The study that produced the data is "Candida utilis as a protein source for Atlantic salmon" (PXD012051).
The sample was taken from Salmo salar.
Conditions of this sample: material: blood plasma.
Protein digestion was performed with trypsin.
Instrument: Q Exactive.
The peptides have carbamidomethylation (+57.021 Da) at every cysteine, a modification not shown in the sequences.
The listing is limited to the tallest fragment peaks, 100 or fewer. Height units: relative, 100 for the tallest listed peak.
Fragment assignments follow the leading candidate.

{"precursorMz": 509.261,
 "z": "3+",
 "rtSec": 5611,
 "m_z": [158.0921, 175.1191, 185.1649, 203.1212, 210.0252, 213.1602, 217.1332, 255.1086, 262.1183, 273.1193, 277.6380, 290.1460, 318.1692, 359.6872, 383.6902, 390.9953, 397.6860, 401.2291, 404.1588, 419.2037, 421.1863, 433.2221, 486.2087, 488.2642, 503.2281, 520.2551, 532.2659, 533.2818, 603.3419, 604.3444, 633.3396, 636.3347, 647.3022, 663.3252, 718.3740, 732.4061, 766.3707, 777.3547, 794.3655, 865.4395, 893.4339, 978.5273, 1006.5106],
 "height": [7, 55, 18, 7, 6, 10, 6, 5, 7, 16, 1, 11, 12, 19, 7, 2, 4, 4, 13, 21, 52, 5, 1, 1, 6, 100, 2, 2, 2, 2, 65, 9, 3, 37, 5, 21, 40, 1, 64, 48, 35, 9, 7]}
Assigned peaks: {"y1 +R": 175.1191, "y2 +D": 290.1460, "y3 +M": 421.1863, "y4 +V": 520.2551, "y5 +I": 633.3396, "y6 +V": 732.4061, "b3 +FDR": 419.2037, "b5 +PF": 663.3252, "b6 +M": 794.3655, "b6++": 397.6860, "b7 +V": 893.4339, "b8 +I": 1006.5106, "y1-NH3": 158.0921, "y2-NH3": 273.1193, "y3-NH3": 404.1588, "y4-NH3": 503.2281, "a6": 766.3707, "a7": 865.4395, "a8": 978.5273, "internal VI-CO": 185.1649, "internal VI": 213.1602, "internal RPF": 401.2291}
Assignment: FDRPFMVIVMDR
Reliability: 0.99
Modifications: none; Chemical formula: C69H108N18O17S2; Calculated monoisotopic mass: 1524.7581 Da; Explained intensity: 86%; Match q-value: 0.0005; Protein: Thyroxine-binding globulin (LOC106580072, A0A1S3NL72); Protein positions: 410-421; Organism: Salmo salar; Observed mass: 1524.761 Da; Stretches of unproven order: F1-R3, P4-F5